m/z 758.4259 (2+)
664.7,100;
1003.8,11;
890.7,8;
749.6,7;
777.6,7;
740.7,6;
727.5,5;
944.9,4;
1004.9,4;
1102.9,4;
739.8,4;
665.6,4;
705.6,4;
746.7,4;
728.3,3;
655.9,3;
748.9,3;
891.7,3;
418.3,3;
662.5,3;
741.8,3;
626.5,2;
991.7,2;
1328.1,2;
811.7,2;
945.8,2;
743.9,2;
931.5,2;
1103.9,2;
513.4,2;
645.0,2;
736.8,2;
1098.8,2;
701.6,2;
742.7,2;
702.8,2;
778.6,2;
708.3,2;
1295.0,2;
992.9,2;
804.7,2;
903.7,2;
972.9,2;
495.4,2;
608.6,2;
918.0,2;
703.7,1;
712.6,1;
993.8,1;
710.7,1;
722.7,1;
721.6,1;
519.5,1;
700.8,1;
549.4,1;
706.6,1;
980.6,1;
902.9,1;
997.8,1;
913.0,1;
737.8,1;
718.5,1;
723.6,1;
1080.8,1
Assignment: TSPQVILDLMTLGK (99%)
Molecular formula: C67H118N16O21S
Calculated monoisotopic mass: 1514.8378 Da
Matched intensity: 62%
Bonds covered: 7 of 13
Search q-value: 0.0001
Measured neutral mass: 1514.837 Da
Order not shown by the fragments: T1-S2, P3-Q4, L9-M10, T11-K14
Peak identities: 418.3 [y4], 513.4 [b5], 626.5 [b6], 662.5 [y6], 664.7 [y12(2+)], 739.8 [b7], 749.6 [prec-18(2+)], 777.6 [y7], 778.6 [y7+i], 890.7 [y8], 891.7 [y8+i], 1003.8 [y9], 1004.9 [y9+i], 1102.9 [y10], 1103.9 [y10+i], 1328.1 [y12]

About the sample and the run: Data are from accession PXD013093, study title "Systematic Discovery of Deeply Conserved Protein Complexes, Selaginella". The analysed material came from Selaginella moellendorffii. The sample: run type: fraction series; material: green tissue; extract: native protein extract, size exclusion chromatography; fraction: SEC fraction 20. Proteins were subjected to digestion with trypsin. The measurements were made on Orbitrap Fusion Lumos. Low-resolution MS/MS; allow 0.5 m/z on fragment masses.